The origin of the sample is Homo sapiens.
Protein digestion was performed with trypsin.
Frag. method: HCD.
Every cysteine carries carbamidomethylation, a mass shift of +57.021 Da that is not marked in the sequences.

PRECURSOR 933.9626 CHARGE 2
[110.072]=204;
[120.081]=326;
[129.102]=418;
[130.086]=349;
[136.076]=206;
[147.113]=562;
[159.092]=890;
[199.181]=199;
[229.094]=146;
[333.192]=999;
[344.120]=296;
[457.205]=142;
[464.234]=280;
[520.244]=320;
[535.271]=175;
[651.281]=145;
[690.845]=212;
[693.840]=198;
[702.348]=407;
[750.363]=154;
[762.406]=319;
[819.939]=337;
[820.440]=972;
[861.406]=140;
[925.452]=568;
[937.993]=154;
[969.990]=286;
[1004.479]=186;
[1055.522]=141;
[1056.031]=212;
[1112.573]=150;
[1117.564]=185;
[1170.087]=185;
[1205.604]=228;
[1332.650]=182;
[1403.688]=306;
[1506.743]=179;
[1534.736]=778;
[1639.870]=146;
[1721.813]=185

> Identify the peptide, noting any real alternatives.
1) NNDLLYRDLSQAMWK: 99%

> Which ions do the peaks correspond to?
129.102: y1-H2O
130.086: y1-NH3
136.076: immonium Y
147.113: y1
159.092: immonium W
229.094: b2
333.192: y2
344.120: b3
457.205: b4
464.234: y3
535.271: y4
693.840: b12-NH3++
702.348: b12++
750.363: y6
762.406: y12++
925.452: prec-NH3++
1004.479: b8
1117.564: b9
1332.650: b11
1403.688: b12
1506.743: a13
1534.736: b13

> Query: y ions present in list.
y1, y2, y3, y4, y6 and y12.

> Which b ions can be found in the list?
b2, b3, b4, b8, b9, b11, b12 and b13.

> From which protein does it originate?
Unconventional myosin-Ib (MYO1B, O43795), residues 530 to 544.

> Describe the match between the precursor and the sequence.
Using the theoretical m/z of 933.9620, one obtains an error of +0.7 ppm.